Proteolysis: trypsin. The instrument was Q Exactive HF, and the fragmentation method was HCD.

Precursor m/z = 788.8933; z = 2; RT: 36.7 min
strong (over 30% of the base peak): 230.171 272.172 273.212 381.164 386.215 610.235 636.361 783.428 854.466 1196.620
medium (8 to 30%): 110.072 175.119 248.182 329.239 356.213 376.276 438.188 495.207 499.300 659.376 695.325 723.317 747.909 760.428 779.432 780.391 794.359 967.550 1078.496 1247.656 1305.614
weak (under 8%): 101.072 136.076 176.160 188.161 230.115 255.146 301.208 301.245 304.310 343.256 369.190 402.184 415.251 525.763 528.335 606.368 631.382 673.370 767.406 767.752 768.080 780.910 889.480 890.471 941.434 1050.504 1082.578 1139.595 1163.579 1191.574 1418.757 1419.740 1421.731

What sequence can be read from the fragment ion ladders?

Since the precursor at m/z 788.8933 has charge 2+, its neutral mass is 1575.772 Da.

y ladder (C-terminus first), start = water + proton (19.018):
y1 175.119: +156.101 = R
y2 272.172: +97.053 = P
y3 386.215: +114.043 = N
y4 499.300: +113.085 = L/I
y5 636.361: +137.061 = H
y6 783.428: +147.067 = F
y7 854.466: +71.038 = A
y8 967.550: +113.084 = L/I
y9 1082.578: +115.028 = D
y10 1139.595: +57.017 = G
y11 1196.620: +57.025 = G
Interval from the last y ion to the full peptide (MH+): 380.16 = C(+47.98) with the terminal +229.16

For the b series, read from the N-terminus and start from a proton (1.007):
b1 381.164: +380.157 = C(+47.98) with the terminal +229.16
b2 438.188: +57.024 = G
b3 495.207: +57.019 = G
b4 610.235: +115.028 = D
b5 723.317: +113.082 = L/I
b6 794.359: +71.042 = A
b7 941.434: +147.075 = F
b8 1078.496: +137.062 = H
b9 1191.574: +113.078 = L/I
b10 1305.614: +114.040 = N
Step from the last b ion to MH+ less water: 253.15 = a gap, perhaps P + R

Sequence matched: (+229.16)-C(+47.98)GGDIAFHLNPR (theoretical mass 1575.767 Da). Note that the steps do not separate L from I.

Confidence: very likely, 90%
Fragment matches: {"immonium H": 110.072, "y1": 175.119, "whole tag": 230.171, "y2-17": 255.146, "y2": 272.172, "y3-17": 369.190, "b1": 381.164, "y3": 386.215, "b2": 438.188, "b3": 495.207, "y4": 499.300, "b4": 610.235, "y5": 636.361, "a5": 695.325, "b5": 723.317, "y6": 783.428, "b6": 794.359, "y7": 854.466, "b7": 941.434, "y8": 967.550, "b8": 1078.496, "y9": 1082.578, "y10": 1139.595, "a9": 1163.579, "b9": 1191.574, "y11": 1196.620, "b10": 1305.614}